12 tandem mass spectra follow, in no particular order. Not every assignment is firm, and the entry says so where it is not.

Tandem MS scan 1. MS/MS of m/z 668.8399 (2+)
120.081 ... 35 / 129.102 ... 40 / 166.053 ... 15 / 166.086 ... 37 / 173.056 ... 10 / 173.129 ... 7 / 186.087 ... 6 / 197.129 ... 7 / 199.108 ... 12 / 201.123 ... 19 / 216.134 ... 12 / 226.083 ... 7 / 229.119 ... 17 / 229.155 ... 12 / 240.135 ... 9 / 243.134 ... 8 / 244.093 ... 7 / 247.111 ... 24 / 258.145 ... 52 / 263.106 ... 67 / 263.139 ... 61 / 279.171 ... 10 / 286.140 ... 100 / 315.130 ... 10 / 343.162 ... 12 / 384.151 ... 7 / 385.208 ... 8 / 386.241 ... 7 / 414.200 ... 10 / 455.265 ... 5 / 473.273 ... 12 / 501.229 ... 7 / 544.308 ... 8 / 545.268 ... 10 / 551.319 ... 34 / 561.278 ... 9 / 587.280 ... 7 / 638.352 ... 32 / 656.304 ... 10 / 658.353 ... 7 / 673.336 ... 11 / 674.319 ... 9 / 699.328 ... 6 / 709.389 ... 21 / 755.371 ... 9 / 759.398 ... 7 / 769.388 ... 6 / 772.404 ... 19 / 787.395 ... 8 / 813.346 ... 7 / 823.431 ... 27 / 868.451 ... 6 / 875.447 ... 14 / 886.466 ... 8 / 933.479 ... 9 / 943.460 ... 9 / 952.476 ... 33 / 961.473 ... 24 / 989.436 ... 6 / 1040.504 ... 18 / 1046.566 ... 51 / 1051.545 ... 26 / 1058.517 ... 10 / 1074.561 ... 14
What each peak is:
166.09	y1
279.17	y2
551.32	y5
638.35	y6
709.39	y7
823.43	y8
952.48	y9
1051.55	y10
173.06	b2
286.14	b3
385.21	b4
699.33	b7
1058.52	b11
1040.50	b11-H2O
258.15	a3
173.13	SL-CO internal
186.09	NA internal
201.12	SL internal
216.13	SK internal
226.08	EN-H2O internal
229.12	VE internal
244.09	EN internal
315.13	ENA internal
343.16	VEN internal
386.24	KGSL internal
414.20	VENA internal
120.08	Imm-F
Best hit: DGIVENASKGSLF (confidence 0.99)

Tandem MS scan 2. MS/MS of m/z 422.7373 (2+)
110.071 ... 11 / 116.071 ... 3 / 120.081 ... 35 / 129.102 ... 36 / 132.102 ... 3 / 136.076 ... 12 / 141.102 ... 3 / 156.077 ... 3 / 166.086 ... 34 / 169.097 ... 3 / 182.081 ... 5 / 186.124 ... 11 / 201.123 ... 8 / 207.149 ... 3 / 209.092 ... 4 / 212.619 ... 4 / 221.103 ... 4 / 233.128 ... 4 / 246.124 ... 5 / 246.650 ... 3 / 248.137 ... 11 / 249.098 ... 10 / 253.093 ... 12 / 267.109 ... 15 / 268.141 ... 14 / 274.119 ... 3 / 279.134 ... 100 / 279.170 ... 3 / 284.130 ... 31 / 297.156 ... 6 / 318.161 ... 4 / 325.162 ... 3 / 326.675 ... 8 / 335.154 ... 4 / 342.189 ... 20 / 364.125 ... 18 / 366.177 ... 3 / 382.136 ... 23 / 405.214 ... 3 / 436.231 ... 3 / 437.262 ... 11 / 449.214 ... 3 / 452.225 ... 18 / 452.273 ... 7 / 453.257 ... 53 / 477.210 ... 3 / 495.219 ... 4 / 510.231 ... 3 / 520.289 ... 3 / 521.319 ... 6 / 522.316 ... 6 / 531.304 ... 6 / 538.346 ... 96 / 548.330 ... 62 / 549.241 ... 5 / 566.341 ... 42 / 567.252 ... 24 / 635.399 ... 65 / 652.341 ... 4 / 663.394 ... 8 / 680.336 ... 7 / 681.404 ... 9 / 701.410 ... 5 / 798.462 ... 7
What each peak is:
182.08	y1
279.13	y2
268.14	b2
325.16	b3
453.26	b4
566.34	b5
663.39	b6
436.23	b4-NH3
548.33	b5-H2O
538.35	a5
635.40	a6
136.08	Imm-Y
Best hit: (-17.03)-QRGKLPY (confidence 0.90)

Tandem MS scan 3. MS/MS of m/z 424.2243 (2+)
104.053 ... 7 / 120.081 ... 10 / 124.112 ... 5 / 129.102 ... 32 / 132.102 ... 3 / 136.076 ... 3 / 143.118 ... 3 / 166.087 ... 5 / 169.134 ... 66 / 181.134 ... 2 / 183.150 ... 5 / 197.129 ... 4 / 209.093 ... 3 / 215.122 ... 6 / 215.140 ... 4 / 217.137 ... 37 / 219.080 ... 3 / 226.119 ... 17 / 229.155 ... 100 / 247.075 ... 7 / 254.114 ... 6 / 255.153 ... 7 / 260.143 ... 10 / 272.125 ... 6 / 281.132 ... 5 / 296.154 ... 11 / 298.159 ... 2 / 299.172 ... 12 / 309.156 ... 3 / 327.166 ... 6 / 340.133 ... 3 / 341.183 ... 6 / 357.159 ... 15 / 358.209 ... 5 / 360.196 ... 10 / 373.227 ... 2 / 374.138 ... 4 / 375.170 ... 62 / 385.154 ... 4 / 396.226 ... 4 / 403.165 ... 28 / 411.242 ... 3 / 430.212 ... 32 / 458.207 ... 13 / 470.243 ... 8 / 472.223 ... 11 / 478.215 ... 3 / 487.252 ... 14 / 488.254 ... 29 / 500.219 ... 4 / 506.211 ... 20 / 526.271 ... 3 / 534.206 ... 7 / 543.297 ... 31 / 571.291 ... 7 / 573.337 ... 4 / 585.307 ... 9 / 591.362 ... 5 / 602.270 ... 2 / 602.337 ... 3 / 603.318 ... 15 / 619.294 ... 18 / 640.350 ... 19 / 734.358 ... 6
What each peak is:
132.10	y1
229.16	y2
360.20	y3
603.32	y5
734.36	y6
373.23	b3
488.25	b4
619.29	b5
585.31	y5-H2O
470.24	b4-H2O
602.27	b5-NH3
217.14	a2
375.17	MKD internal
472.22	KDMP internal
506.21	MKDM internal
104.05	Imm-M
Best hit: LMKDMPL (confidence 0.98)

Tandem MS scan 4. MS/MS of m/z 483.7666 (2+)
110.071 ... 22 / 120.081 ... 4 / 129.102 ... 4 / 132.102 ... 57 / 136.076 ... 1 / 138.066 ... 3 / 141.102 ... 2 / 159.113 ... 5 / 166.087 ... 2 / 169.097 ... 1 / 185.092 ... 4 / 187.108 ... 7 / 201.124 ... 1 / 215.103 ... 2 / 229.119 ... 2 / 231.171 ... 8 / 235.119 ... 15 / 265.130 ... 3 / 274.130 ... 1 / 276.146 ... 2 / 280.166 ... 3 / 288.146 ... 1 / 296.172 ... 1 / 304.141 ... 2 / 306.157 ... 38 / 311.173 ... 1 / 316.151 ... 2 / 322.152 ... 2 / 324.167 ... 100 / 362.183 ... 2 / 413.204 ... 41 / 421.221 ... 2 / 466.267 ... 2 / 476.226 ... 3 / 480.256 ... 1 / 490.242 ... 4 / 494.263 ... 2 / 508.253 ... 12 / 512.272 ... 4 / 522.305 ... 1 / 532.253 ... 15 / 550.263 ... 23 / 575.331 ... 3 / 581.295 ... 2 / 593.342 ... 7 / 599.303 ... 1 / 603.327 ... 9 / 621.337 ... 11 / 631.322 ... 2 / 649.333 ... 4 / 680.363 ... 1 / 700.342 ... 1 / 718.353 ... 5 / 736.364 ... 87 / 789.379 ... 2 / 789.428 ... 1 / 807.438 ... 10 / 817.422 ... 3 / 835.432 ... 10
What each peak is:
132.10	y1
231.17	y2
187.11	b2
324.17	b3
421.22	b4
508.25	b5
621.34	b6
311.17	b6^2
736.36	b7
835.43	b8
169.10	b2-H2O
306.16	b3-H2O
490.24	b5-H2O
603.33	b6-H2O
718.35	b7-H2O
817.42	b8-H2O
159.11	a2
296.17	a3
480.26	a5
593.34	a6
807.44	a8
185.09	PS internal
201.12	SL internal
215.10	DV internal
229.12	LD internal
235.12	HP internal
304.14	HPS-H2O internal
316.15	SLD internal
322.15	HPS internal
413.20	PSLD internal
512.27	PSLDV internal
110.07	Imm-H
Best hit: SVHPSLDVL (confidence 0.98)

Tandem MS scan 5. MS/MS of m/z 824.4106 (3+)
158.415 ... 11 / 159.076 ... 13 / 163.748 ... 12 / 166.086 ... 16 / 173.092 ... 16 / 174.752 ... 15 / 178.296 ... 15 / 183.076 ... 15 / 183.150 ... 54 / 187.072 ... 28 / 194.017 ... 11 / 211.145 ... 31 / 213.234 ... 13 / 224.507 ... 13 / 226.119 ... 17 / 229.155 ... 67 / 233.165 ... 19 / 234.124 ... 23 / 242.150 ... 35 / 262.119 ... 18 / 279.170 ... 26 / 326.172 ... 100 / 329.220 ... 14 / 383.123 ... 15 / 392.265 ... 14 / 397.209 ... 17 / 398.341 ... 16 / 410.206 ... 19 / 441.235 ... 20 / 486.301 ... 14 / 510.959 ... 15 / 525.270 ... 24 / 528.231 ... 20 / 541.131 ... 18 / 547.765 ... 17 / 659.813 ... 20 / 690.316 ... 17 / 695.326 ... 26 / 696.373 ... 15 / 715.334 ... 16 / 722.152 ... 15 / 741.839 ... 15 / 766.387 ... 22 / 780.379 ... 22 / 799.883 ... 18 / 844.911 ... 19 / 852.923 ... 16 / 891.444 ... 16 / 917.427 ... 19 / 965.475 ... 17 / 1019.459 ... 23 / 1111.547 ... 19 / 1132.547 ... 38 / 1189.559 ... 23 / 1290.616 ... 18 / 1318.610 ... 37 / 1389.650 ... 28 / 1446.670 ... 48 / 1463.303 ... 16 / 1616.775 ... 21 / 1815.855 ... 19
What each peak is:
1019.46	b9
1132.55	b10
1189.56	b11
1318.61	b12
659.81	b12^2
1389.65	b13
695.33	b13^2
1446.67	b14
780.38	b15^2
1616.78	b16
1815.86	b18
242.15	y2-H2O
799.88	b16-H2O^2
1290.62	a12
326.17	PID internal
397.21	PIDA internal
525.27	PIDAQ internal
Best hit: SKVDRC(+57.02)DSALGEAGLGAQPIDAQI (confidence 0.90)

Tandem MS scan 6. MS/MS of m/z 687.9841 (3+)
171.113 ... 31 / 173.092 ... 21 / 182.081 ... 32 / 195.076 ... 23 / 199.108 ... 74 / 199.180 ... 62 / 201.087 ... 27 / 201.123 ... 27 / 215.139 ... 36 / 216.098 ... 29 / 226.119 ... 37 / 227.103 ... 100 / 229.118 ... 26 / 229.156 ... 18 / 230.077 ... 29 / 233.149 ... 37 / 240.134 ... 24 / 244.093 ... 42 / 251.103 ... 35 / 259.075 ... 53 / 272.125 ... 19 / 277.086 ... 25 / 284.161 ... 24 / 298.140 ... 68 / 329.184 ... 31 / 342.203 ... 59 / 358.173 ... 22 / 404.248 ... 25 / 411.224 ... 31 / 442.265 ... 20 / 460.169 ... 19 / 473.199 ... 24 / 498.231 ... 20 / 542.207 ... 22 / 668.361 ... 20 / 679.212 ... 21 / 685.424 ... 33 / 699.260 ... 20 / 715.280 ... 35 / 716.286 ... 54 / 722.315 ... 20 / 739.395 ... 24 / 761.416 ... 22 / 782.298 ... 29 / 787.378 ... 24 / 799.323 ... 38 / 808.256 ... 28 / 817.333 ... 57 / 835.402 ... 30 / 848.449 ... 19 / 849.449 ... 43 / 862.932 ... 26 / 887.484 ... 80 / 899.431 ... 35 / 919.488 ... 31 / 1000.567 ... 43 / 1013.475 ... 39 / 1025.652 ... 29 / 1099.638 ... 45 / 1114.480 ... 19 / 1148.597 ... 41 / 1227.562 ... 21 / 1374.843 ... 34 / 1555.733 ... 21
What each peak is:
233.15	y2
835.40	y7
230.08	b2
358.17	b3
473.20	b4
716.29	b6
817.33	b7
1114.48	b10
1227.56	b11
1555.73	b14
215.14	y2-H2O
329.18	y3-H2O
699.26	b6-NH3
799.32	b7-H2O
298.14	PEA internal
411.22	PEAI internal
442.27	EAIK internal
460.17	DNET internal
668.36	PEAIKE internal
Best hit: DNKDNETPEAIKEAC(+57.02)NTL (confidence 0.99)

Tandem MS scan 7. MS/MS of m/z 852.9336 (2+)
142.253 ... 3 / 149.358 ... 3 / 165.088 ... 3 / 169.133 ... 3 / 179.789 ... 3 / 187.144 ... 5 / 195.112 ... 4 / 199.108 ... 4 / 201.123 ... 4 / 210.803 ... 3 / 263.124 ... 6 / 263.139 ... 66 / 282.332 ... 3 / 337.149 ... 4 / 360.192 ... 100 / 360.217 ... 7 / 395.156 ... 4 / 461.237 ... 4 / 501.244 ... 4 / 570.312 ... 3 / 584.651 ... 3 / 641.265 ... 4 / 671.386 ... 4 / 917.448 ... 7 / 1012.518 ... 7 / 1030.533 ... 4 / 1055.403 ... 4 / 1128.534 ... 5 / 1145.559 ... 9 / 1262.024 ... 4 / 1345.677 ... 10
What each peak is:
263.14	y2
360.19	y3
461.24	y4
917.45	b8
1030.53	b9
1145.56	b10
1345.68	b12
1012.52	b9-H2O
1128.53	b10-NH3
195.11	PP internal
199.11	TP internal
201.12	VT internal
Best hit: IGNNFENKIDVTPPF (confidence 0.90)

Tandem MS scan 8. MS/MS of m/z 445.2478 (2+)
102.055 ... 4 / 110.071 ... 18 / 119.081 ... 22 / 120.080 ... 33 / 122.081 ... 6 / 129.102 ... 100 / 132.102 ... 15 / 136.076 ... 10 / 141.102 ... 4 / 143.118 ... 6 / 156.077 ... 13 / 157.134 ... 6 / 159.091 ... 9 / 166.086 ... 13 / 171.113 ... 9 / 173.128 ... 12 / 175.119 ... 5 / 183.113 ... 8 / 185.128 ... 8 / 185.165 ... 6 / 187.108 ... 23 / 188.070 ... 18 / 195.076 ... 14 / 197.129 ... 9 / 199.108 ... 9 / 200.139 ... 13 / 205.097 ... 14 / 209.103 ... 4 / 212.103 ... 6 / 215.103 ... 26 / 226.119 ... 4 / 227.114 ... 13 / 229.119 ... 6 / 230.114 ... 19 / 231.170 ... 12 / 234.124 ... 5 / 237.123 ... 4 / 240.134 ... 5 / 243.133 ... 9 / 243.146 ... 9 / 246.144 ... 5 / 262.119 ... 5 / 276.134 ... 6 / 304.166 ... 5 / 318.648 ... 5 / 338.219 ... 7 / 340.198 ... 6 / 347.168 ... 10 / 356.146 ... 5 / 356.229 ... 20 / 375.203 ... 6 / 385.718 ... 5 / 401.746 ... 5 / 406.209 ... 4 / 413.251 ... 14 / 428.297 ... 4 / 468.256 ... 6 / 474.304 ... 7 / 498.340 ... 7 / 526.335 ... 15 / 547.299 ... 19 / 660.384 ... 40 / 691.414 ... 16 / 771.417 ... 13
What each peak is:
205.10	y1
304.17	y2
547.30	y4
660.38	y5
230.11	b2
771.42	y6-NH3
385.72	y6-H2O^2
212.10	b2-H2O
159.09	Imm-W
Best hit: TQISRVW (confidence 0.85)

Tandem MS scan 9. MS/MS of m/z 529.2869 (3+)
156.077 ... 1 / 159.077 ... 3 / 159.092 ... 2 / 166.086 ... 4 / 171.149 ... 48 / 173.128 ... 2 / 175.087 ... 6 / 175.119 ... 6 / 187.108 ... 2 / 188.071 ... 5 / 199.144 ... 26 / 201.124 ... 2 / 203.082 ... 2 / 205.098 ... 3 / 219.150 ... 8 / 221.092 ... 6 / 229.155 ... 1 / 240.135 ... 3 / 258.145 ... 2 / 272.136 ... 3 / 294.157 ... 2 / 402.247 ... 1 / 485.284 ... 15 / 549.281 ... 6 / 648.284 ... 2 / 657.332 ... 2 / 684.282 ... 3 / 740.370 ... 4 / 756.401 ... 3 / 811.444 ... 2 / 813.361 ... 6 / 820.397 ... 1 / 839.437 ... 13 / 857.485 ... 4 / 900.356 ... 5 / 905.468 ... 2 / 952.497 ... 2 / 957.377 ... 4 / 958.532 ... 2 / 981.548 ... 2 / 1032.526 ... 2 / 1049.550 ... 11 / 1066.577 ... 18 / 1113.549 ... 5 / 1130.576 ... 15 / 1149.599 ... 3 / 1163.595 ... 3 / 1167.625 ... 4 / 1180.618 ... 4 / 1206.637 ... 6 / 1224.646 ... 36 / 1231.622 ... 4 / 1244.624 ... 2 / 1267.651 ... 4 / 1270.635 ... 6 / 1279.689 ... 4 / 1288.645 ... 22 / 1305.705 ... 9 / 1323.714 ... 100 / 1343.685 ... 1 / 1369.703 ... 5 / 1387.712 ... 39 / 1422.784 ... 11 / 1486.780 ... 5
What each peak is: none made
Best hit: unknown

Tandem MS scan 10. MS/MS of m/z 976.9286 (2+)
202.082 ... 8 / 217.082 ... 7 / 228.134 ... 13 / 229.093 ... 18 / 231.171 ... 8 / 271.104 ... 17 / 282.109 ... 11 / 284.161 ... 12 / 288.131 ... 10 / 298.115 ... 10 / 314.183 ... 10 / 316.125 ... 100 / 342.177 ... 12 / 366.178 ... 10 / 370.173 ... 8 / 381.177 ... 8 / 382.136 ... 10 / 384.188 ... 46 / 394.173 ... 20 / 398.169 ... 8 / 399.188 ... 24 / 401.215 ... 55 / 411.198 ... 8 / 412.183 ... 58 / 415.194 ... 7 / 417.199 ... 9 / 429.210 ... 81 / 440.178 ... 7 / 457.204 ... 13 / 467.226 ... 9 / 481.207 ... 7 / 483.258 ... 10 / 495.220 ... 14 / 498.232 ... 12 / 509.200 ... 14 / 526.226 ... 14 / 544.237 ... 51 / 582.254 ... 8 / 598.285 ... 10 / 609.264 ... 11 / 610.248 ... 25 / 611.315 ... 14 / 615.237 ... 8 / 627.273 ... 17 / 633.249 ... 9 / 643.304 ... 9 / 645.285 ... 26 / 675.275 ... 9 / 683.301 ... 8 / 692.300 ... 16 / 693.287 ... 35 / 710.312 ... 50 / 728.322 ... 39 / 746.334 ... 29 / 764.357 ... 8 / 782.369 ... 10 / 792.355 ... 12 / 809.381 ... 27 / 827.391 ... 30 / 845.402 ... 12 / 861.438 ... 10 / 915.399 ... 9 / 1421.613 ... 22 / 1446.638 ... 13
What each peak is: none made
Best hit: no peptide assigned

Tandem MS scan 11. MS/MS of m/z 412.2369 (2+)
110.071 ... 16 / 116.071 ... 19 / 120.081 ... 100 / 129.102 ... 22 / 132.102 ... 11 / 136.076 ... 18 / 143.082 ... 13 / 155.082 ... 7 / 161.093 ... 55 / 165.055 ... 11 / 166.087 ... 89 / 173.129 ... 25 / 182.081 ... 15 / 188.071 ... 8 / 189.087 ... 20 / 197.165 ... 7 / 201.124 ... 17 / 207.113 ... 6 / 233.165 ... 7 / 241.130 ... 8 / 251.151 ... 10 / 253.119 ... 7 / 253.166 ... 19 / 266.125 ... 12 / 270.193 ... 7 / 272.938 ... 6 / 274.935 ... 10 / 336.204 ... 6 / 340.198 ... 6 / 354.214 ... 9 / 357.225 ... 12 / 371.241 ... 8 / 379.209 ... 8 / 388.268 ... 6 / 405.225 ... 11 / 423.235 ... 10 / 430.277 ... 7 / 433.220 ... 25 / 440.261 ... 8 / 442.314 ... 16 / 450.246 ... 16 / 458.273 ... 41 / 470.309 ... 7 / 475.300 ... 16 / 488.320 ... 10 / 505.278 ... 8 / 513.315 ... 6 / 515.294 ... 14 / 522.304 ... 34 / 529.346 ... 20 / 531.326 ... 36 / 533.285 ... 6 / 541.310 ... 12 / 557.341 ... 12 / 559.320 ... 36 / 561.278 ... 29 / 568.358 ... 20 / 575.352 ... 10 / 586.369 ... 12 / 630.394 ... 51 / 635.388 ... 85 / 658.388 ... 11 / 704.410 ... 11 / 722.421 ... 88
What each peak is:
166.09	y1
522.30	y4
635.39	y5
722.42	y6
189.09	b2
458.27	b4
559.32	b5
658.39	b6
505.28	y4-NH3
704.41	y6-H2O
440.26	b4-H2O
541.31	b5-H2O
161.09	a2
430.28	a4
531.33	a5
630.39	a6
173.13	SL-CO internal
201.12	SL internal
270.19	LR internal
357.23	SLR internal
371.24	LRT internal
470.31	LRTV internal
120.08	Imm-F
Best hit: TSLRTVF (confidence 0.95)

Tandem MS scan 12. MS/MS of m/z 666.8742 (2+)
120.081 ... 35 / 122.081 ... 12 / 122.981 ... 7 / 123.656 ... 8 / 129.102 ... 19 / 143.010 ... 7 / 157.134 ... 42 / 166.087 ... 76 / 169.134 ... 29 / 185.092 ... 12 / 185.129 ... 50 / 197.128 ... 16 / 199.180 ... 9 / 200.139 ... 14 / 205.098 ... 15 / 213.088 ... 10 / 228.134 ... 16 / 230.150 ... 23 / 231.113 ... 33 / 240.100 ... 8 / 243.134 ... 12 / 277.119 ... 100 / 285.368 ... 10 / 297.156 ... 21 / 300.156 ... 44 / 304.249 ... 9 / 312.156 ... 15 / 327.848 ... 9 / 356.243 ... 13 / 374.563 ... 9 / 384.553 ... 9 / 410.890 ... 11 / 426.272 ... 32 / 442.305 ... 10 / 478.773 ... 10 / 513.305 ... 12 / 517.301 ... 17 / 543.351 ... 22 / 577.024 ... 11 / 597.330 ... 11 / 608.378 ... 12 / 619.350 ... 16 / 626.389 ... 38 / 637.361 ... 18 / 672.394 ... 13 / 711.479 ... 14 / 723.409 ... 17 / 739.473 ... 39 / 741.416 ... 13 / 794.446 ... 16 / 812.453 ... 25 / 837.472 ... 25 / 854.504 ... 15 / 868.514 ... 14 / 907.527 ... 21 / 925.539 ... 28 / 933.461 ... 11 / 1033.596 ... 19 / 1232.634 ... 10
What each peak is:
166.09	y1
837.47	y7
1033.60	y9
517.30	y9^2
185.13	b2
300.16	b3
597.33	b6
812.45	b8
925.54	b9
277.12	y2-H2O
794.45	b8-H2O
907.53	b9-H2O
157.13	a2
169.13	PV-CO internal
185.09	DP-CO internal
197.13	PV internal
213.09	DP internal
230.15	TK internal
243.13	IE internal
312.16	DPV internal
426.27	PVTK internal
442.31	KSLI internal
513.31	PVTKS internal
626.39	PVTKSL internal
120.08	Imm-F
Best hit: LADPVTKSLIEF (confidence 0.98)

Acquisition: Biological source: Caenorhabditis elegans. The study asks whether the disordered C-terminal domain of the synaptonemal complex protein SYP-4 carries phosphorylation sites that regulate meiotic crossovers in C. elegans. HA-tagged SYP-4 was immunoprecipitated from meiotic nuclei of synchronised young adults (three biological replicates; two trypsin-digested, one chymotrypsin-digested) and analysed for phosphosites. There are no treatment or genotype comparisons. Protease for the digest: chymotrypsin.